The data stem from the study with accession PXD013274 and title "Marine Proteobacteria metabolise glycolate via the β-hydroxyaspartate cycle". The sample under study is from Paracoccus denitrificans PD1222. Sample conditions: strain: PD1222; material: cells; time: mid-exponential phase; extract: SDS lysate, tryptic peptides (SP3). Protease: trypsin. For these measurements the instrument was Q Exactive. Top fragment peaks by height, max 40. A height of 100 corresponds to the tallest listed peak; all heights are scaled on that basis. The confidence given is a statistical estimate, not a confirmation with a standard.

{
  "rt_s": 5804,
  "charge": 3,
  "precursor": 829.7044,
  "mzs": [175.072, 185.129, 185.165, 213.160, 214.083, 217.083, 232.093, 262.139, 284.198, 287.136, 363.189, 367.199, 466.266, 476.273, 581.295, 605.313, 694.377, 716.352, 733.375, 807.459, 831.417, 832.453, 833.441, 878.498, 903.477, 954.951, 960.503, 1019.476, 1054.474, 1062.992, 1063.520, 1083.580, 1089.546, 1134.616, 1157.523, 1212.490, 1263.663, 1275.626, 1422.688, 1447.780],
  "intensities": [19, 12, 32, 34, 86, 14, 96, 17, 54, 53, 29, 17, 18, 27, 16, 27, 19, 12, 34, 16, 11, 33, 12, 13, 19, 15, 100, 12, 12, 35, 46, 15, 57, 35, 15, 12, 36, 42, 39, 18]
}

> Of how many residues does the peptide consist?
The peptide has 22 residues.

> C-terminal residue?
The residue is lysine (K).

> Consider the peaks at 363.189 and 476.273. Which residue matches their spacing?
It works out to 113.084, which fits leucine or isoleucine (L/I) (residue mass 113.084).

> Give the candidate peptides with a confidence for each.
SSGMSEDDQKFWEGAVQELTDK
Confidence: very strong
Close rivals: none

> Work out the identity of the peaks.
175.072 [b2+], 214.083 [b3-H2O+], 217.083 [int(SE)], 232.093 [b3+], 262.139 [y2+], 363.189 [y3+], 476.273 [y4+], 605.313 [y5+], 716.352 [y6-NH3+], 733.375 [y6+], 831.417 [y14-NH3++], 903.477 [y8+], 954.951 [y16++], 960.503 [y9+], 1019.476 [y17++], 1054.474 [y18-NH3++], 1062.992 [y18++], 1089.546 [y10+], 1212.490 [b11+], 1275.626 [y11+], 1422.688 [y12+]
Apparently also in the isolation window: VIAIEAGQAIIDVGYK (2+, m/z 830.47): 213.160 [b2+], 284.198 [b3+], 367.199 [y3+], 466.266 [y4+], 581.295 [y5+], 694.377 [y6+], 807.459 [y7+], 878.498 [y8+], 1134.616 [y11+], 1263.663 [y12+], 1447.780 [y14+]